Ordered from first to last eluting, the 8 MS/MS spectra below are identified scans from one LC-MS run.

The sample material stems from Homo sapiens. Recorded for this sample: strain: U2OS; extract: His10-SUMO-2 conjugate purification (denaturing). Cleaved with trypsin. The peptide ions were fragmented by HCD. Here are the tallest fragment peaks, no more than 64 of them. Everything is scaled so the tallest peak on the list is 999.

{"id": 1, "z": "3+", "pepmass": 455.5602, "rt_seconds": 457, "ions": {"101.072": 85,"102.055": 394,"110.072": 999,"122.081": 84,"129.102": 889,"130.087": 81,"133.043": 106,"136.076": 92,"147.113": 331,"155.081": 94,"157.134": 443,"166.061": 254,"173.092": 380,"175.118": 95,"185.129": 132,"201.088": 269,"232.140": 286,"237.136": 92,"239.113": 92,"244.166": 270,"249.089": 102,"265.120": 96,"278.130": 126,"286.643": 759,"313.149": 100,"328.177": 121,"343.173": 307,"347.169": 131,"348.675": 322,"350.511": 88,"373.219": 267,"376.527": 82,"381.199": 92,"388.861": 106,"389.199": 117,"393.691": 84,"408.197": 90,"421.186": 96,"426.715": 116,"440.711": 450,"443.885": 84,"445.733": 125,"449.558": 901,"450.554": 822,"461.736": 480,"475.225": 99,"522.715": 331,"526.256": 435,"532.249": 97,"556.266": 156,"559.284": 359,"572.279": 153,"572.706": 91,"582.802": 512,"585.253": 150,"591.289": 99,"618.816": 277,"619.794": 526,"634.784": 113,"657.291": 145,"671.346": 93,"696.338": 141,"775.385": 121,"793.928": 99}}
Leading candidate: EALEGRHPQDGR
Estimated probability: 0.99
From protein: Sterol regulatory element-binding protein cleavage-activating protein (SCAP, Q12770); Residues: 665-676; Neutral mass: 1363.659 Da; Order not shown by the fragments: E1-A2, G5-H7
Labelled peaks: 101.072 immonium Q; 102.055 a1+; 110.072 immonium H; 157.134 internal AL-CO; 173.092 a2+; 175.118 y1+; 185.129 internal AL; 201.088 b2+; 232.140 y2+; 278.130 y5-NH3++; 286.643 y5++; 343.173 internal EGR; 347.169 y3+; 445.733 b8++; 449.558 precursor-H2O+++; 461.736 y8++; 475.225 y4+; 526.256 y9++; 572.279 y5+; 582.802 y10++; 775.385 b7-H2O+

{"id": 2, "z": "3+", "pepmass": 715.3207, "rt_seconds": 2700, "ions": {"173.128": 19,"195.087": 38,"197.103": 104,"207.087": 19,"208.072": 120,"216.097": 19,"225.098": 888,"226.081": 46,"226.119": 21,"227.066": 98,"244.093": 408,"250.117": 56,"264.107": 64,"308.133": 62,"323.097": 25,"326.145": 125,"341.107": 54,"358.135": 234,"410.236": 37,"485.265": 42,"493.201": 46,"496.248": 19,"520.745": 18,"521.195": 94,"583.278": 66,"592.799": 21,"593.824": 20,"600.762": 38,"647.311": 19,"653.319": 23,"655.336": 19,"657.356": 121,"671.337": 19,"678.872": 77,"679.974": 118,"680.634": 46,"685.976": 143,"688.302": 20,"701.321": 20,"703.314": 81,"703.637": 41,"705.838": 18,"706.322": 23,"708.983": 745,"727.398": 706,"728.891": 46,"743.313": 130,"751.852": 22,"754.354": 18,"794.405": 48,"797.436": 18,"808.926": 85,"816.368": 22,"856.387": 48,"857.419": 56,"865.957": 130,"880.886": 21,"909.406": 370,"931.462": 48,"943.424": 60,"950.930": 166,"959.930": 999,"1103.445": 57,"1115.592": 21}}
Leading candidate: SHTGERPFQC[Carbamidomethyl]SLC[Carbamidomethyl]SYASR isolated at M+1
Estimated probability: 0.90
From protein: Transcriptional repressor CTCF (CTCF, P49711); Residues: 372-389; Neutral mass: 2142.940 Da (M+1 peak); Order not shown by the fragments: S1-H2, R6-Q9, Y15-R18
Labelled peaks: 197.103 a2+; 207.087 b2-H2O+; 225.098 b2+; 308.133 b3-H2O+; 326.145 b3+; 496.248 y4+; 520.745 b9++; 583.278 y5+; 600.762 b10++; 708.983 precursor-H2O+++; 743.313 y6+; 816.368 y13++; 856.387 y7+; 880.886 y14++; 909.406 y15++; 943.424 y8+; 950.930 y16-H2O++; 959.930 y16++; 1103.445 y9+

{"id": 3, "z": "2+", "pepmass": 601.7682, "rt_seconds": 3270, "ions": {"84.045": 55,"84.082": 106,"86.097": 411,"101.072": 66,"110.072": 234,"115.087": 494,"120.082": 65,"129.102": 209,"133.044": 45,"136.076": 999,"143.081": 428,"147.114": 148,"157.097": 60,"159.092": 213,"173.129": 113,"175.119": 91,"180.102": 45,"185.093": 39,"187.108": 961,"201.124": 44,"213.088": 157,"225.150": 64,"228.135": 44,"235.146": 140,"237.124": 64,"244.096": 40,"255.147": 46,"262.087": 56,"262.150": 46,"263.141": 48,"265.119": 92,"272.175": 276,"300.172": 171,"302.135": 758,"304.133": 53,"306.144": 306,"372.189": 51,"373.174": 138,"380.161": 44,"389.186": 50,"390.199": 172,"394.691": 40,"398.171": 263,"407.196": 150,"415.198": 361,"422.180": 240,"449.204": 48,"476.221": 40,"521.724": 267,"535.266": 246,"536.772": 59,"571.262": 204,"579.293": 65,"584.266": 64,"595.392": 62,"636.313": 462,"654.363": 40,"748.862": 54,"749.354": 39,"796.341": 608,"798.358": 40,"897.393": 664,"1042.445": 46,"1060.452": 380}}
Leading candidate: [Carbamyl]-VYTC[Carbamidomethyl]TIC[Carbamidomethyl]SR
Estimated probability: 0.99
From protein: Zinc finger protein 384 (ZNF384, Q8TF68); Residues: 432-440; Neutral mass: 1201.522 Da; Order not shown by the fragments: none
Labelled peaks: 86.097 immonium L/I; 115.087 a1+; 133.044 immonium C(cam); 136.076 immonium Y; 143.081 b1+; 175.119 y1+; 237.124 internal YT-CO; 262.087 internal TC[Carbamidomethyl]; 262.150 y2+; 265.119 internal YT; 306.144 b2+; 389.186 b3-H2O+; 407.196 b3+; 422.180 y3+; 449.204 y7++; 476.221 internal TC[Carbamidomethyl]TI; 521.724 y8-H2O++; 535.266 y4+; 636.313 y5+; 796.341 y6+; 897.393 y7+; 1042.445 y8-H2O+; 1060.452 y8+

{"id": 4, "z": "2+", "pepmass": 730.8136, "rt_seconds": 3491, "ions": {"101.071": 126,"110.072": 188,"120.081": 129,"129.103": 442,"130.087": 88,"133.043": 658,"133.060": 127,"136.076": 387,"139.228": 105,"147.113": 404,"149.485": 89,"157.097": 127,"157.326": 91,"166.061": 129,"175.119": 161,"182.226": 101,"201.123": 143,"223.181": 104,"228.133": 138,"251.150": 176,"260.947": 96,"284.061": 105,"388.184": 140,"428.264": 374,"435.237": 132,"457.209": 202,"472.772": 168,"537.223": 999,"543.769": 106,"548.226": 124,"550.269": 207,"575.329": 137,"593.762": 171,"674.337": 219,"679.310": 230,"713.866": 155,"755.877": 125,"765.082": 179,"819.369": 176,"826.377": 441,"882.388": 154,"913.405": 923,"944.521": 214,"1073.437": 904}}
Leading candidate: [Gln->pyro-Glu]-QYIC[Carbamidomethyl]SFEDC[Carbamidomethyl]KK
Estimated probability: 0.99
From protein: Transcription factor IIIA (GTF3A, Q92664); Residues: 131-141; Neutral mass: 1459.613 Da; Order not shown by the fragments: Q1-Y2, C9-K10
Labelled peaks: 101.071 immonium Q; 120.081 immonium F; 129.103 y1-H2O+; 130.087 y1-NH3+; 133.043 immonium C(cam); 136.076 immonium Y; 147.113 y1+; 388.184 b3+; 435.237 y3+; 457.209 y7++; 537.223 y8++; 548.226 b4+; 550.269 y4+; 593.762 y9++; 679.310 y5+; 826.377 y6+; 913.405 y7+; 1073.437 y8+

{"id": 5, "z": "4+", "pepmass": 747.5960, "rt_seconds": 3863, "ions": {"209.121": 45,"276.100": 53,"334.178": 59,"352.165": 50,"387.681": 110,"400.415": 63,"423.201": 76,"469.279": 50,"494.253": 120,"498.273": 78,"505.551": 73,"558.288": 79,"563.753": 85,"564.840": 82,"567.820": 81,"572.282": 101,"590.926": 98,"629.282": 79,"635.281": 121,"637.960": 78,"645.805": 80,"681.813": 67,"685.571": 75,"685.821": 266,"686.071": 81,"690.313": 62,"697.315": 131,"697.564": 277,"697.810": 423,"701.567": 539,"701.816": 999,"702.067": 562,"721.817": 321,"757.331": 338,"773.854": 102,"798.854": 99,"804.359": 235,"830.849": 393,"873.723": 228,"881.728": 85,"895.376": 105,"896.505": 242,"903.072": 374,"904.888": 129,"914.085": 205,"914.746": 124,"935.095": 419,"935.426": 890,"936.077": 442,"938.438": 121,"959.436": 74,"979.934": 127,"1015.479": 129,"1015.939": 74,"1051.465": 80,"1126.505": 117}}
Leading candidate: LAPSFSFHAAGLQM[Oxidation]AGQMPHSHQYSDR
Estimated probability: 0.90
From protein: Dual specificity tyrosine-phosphorylation-regulated kinase 1A (DYRK1A, Q13627); Residues: 17-43; Neutral mass: 2986.355 Da; Order not shown by the fragments: L1-A2, P3-S4, F5-A10, G11-Q13, G16-Q17, P19-D26
Labelled peaks: 276.100 internal M[Oxidation]AG; 498.273 b5-H2O+; 563.753 y9++; 629.282 y10++; 701.567 y25++++; 701.816 y25++++ 13C; 702.067 y25++++ 13C2; 721.817 y12++; 757.331 y13++; 798.854 y14-CH4SO++; 830.849 y14++; 873.723 y23+++; 935.095 y25+++; 935.426 y25+++ 13C; 938.438 b26+++; 979.934 y17++; 1126.505 y9+

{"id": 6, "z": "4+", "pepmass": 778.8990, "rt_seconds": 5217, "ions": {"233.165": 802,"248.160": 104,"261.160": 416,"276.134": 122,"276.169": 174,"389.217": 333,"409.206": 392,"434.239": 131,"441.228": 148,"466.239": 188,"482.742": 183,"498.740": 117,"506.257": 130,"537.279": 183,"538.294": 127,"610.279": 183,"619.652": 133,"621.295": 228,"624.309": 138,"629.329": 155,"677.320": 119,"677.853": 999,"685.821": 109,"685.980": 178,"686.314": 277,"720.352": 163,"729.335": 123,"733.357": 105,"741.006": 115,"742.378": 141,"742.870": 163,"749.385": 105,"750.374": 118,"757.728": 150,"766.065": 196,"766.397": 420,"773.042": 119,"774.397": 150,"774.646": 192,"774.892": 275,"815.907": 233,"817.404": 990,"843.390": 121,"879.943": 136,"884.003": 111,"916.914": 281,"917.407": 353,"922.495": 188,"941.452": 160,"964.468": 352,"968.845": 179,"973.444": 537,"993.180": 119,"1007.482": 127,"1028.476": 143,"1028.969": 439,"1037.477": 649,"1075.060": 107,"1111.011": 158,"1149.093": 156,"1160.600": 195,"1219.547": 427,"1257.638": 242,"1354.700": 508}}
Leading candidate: HASAVASKEDSWTLFKPPPVFPVDNSSAK
Estimated probability: 0.99
From protein: FMR1-interacting protein NUFIP2 (NUFIP2, Q7Z417); Residues: 323-351; Neutral mass: 3111.567 Da; Order not shown by the fragments: H1-A2, S3-V5, K8-E9, S11-W12, L14-F15, P19-V20, V23-D24, N25-K29
Labelled peaks: 233.165 internal LF-CO; 261.160 internal LF; 276.169 internal FK; 409.206 y8++; 441.228 b9++; 466.239 b5+; 482.742 y9++; 498.740 b10++; 506.257 y5+; 537.279 b6+; 624.309 b7+; 629.329 y12++; 677.853 y13++; 685.821 b13++; 720.352 y7+; 733.357 b14-H2O++; 766.065 b21+++; 766.397 b21+++ 13C; 774.397 precursor-H2O++++; 774.646 precursor-NH3++++; 774.892 precursor-NH3++++ 13C; 815.907 b15++; 817.404 y8+; 879.943 b16++; 922.495 y17++; 964.468 y9+; 968.845 y27+++; 1075.060 b20++; 1160.600 y11+; 1257.638 y12+; 1354.700 y13+

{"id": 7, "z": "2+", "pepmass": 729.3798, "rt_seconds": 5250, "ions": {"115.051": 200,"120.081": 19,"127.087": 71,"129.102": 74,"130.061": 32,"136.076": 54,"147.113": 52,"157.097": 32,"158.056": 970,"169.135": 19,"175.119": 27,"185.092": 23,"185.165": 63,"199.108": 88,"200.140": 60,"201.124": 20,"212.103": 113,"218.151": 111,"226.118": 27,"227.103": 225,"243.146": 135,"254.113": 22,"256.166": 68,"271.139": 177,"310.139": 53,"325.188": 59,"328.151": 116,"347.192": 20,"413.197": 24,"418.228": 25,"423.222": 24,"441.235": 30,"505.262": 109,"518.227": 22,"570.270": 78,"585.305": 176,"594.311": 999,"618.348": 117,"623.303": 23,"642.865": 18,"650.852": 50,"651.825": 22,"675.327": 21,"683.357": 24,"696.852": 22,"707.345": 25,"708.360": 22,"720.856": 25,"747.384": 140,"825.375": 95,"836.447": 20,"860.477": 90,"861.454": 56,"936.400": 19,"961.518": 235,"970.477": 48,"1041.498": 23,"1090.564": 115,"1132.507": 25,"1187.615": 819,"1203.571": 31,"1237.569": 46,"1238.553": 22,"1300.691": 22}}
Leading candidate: [Carbamyl]-NIPETLELSAEAK
Estimated probability: 0.99
From protein: RNA-binding protein 33 (RBM33, Q96EV2); Residues: 241-253; Neutral mass: 1456.745 Da; Order not shown by the fragments: none
Labelled peaks: 129.102 y1-H2O+; 130.061 a1+; 147.113 y1+; 158.056 b1+; 199.108 internal PE-CO; 200.140 y2-H2O+; 201.124 y2-NH3+; 218.151 y2+; 227.103 internal PE; 243.146 a2+; 254.113 b2-NH3+; 271.139 b2+; 310.139 internal PET-H2O; 328.151 internal PET; 347.192 y3+; 418.228 y4+; 441.235 internal IPET; 505.262 y5+; 585.305 y11-H2O++; 594.311 y11++; 618.348 y6+; 650.852 y12++; 683.357 internal PETLEL; 720.856 precursor-NH3++; 747.384 y7+; 860.477 y8+; 961.518 y9+; 1090.564 y10+; 1187.615 y11+; 1300.691 y12+

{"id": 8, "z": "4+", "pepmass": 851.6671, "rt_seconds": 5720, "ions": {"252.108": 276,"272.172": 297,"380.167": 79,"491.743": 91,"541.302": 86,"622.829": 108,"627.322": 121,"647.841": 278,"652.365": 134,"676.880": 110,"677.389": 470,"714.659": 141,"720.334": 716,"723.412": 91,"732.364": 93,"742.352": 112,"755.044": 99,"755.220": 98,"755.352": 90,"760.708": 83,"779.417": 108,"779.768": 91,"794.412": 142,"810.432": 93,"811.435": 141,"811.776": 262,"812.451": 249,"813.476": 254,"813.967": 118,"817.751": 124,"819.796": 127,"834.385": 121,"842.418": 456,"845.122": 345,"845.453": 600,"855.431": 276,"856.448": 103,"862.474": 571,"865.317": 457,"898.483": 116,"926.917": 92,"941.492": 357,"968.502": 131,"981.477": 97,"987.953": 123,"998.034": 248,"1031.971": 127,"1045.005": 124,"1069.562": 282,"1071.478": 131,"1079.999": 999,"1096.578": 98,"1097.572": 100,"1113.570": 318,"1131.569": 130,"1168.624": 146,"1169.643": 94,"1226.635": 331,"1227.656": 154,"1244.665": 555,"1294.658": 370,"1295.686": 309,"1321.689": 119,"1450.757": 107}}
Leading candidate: EGAPTQHPLSLLPSGSYEEDPQTILDDHLSR isolated at M+1
Estimated probability: 0.90
From protein: Axin-2 (AXIN2, Q9Y2T1); Residues: 415-445; Neutral mass: 3402.639 Da (M+1 peak); Order not shown by the fragments: E1-L11, P13-S14, G15-Y17, E18-D20, P21-Q22, D27-R31
Labelled peaks: 622.829 b12++; 627.322 y5+; 647.841 y11++; 720.334 y19+++; 742.352 y6+; 834.385 y14++; 855.431 y7+; 968.502 y8+; 987.953 y17++; 1069.562 y9+; 1071.478 y19-NH3++; 1079.999 y19++; 1113.570 b11-H2O+; 1131.569 b11+; 1226.635 b12-H2O+; 1227.656 b12-NH3+; 1244.665 b12+; 1294.658 y11+